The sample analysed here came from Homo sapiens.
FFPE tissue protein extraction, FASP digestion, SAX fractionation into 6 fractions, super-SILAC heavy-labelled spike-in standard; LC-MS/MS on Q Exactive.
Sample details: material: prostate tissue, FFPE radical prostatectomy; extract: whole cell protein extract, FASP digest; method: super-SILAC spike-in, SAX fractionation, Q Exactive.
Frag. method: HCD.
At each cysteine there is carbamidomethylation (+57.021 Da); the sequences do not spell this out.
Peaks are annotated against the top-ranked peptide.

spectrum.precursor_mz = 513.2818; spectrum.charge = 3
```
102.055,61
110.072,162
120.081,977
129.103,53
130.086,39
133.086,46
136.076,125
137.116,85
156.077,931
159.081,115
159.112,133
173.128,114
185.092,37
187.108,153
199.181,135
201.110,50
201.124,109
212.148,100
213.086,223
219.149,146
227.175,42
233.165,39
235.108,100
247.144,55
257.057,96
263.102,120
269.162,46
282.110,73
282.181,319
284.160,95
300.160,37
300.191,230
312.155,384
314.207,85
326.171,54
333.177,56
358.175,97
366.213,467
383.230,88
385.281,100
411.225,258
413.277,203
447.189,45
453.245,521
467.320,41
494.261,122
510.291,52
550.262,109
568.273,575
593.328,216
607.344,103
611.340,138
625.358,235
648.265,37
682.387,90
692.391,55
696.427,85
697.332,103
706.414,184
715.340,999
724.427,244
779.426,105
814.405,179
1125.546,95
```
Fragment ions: y1 +H = 156.077; y2 +L = 269.162; y3 +P = 366.213; y4 +S = 453.245; y5 +D = 568.273; y6 +F = 715.340; y6++ = 358.175; y7 +V = 814.405; y10 +PDV = 1125.546; b2 +VS = 187.108; b3 +I = 300.191; b4 +L = 413.277; b6 +PD = 625.358; b7 +V = 724.427; y5-H2O = 550.262; y6-H2O = 697.332; b3-H2O = 282.181; b6-H2O = 607.344; b7-H2O = 706.414; a2 = 159.112; a4 = 385.281; a7 = 696.427; internal SI-CO = 173.128; internal SP = 185.092; internal IL-CO = 199.181; internal SI = 201.124; internal PD = 213.086; internal VF-CO = 219.149; internal IL = 227.175; internal FD-CO = 235.108; internal VF = 247.144; internal FD = 263.102; internal PDV = 312.155; internal SIL = 314.207; internal LPD = 326.171; internal PDVV = 411.225; internal FDSP = 447.189; imm. H = 110.072; imm. F = 120.081
Proposed peptide: VSILPDVVFDSPLH [very high, 99%]
Mods: none | Explained intensity: 82% | From protein: Suppressor of fused homolog (SUFU, Q9UMX1) | Order taken from the database: V1-S2, P5-D6